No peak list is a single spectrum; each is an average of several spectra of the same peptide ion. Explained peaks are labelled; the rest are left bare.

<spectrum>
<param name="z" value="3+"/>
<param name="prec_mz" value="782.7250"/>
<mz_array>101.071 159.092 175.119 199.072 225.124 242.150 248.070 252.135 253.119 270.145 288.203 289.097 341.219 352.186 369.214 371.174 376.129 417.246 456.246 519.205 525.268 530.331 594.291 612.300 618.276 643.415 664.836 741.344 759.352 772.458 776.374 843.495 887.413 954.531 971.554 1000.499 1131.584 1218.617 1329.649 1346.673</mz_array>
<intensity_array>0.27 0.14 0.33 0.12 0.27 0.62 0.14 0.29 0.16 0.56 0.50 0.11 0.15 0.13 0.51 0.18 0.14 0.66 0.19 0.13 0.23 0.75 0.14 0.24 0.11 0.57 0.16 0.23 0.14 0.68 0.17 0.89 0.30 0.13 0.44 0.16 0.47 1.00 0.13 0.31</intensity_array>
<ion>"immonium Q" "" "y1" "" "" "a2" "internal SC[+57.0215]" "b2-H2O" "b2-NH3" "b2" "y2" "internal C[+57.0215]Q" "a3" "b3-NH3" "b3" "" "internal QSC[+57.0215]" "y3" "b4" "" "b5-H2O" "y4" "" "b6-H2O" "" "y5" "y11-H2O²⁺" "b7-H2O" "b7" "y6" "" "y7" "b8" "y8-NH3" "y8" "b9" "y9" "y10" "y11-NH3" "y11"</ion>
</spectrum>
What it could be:
1. [+42.0106]-QVVSSSEQLQSC[+57.0215]QAEIIELR | 99%
Modified residues: acetylation on the N-terminus and carbamidomethylation on C12
Elemental formula: C97H164N28O37S
Monoisotopic mass: 2345.1533 Da
Explained intensity: 90%
Bonds covered: 16 of 19

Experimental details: The sample material stems from Homo sapiens. Tandem mass spectra were obtained by HCD.